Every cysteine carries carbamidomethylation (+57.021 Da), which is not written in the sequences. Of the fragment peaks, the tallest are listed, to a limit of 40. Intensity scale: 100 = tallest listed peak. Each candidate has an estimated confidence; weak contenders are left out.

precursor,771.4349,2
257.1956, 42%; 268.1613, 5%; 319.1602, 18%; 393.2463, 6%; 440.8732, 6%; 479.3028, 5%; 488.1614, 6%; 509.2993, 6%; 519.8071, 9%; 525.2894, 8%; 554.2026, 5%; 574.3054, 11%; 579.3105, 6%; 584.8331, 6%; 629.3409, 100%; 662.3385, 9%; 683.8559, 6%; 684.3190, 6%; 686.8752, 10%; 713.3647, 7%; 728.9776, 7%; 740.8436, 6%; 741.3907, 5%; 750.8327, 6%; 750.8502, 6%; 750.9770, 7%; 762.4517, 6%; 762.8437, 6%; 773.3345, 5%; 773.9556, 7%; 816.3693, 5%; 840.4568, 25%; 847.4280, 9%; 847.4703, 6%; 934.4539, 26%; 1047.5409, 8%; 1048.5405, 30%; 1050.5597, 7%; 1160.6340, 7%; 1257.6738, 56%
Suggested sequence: K(carb)IPIISNAMLVGDK (35%)
Observed mass: 1540.855 Da
Ion assignments: 629.3409 = y12^2; 1257.6738 = y12; 257.1956 = a2; 934.4539 = y9; 319.1602 = y3; 847.4280 = y8; 1047.5409 = y10; 1160.6340 = y11; 268.1613 = b2-NH3

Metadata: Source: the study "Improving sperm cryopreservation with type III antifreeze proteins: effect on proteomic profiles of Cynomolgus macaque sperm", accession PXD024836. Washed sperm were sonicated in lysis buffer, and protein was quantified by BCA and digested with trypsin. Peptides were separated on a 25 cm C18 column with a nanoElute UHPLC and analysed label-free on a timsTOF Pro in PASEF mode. Sample conditions: organism: Macaca fascicularis; material: sperm. The digest was prepared with trypsin. Spectrometer: timsTOF Pro.